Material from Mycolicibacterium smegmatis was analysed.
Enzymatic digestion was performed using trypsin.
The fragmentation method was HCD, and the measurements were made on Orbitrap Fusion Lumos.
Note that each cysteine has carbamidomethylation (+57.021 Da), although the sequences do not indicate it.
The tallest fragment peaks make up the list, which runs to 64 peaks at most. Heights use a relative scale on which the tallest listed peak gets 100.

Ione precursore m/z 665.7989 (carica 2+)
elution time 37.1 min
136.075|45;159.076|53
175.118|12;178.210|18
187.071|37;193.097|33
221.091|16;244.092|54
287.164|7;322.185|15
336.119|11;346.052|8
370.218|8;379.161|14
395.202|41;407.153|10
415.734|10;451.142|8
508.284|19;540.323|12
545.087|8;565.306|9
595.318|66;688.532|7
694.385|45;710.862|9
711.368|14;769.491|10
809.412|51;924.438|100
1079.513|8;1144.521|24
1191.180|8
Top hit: DAGYDDVSIGYR
Probability correct: 0.99
Also possible: none found
Modified residues: none; Calculated mass: 1329.5837 Da; Matched intensity: 81%; Bond coverage: 9 of 11; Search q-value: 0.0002; Organism: Mycolicibacterium smegmatis; Neutral mass: 1329.583 Da
Matched peaks:
136.075|45 [imm Y];159.076|53 [a2]
175.118|12 [y1];178.210|18 [none]
187.071|37 [b2];193.097|33 [int GY-CO]
221.091|16 [int GY];244.092|54 [b3]
287.164|7 [none];322.185|15 [none]
336.119|11 [int GYD];346.052|8 [none]
370.218|8 [none];379.161|14 [a4]
395.202|41 [y3];407.153|10 [b4]
415.734|10 [none];451.142|8 [int GYDD]
508.284|19 [y4];540.323|12 [none]
545.087|8 [none];565.306|9 [none]
595.318|66 [y5];688.532|7 [none]
694.385|45 [y6];710.862|9 [none]
711.368|14 [none];769.491|10 [none]
809.412|51 [y7];924.438|100 [y8]
1079.513|8 [none];1144.521|24 [y10]
1191.180|8 [none]